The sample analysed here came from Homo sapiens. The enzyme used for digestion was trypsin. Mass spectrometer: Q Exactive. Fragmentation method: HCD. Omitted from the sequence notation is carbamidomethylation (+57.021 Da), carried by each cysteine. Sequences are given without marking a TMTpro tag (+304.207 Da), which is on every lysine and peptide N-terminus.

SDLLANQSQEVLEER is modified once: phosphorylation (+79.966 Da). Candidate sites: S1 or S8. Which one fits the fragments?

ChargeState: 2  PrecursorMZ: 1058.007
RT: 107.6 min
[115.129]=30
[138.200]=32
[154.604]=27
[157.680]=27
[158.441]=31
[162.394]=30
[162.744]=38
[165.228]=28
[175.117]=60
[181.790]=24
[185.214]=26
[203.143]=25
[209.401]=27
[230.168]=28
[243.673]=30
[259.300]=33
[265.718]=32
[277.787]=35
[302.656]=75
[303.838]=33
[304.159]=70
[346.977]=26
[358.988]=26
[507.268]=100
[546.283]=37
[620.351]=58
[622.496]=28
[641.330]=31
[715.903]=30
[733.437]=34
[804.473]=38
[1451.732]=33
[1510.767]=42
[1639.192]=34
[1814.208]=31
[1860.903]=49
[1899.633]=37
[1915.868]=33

Modification at S8 explains b2+ at 507.268, b3+ at 620.351 and b5+ at 804.473; modification at S1 does not. It sits on S8: SDLLANQS(ph)QEVLEER.

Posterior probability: 0.99
Explained peaks:
b2+	507.268
y2+	304.159
y1+	175.117
b3+	620.351
y13-H3PO4+	1510.767
b5+	804.473
y4+	546.283
b4+	733.437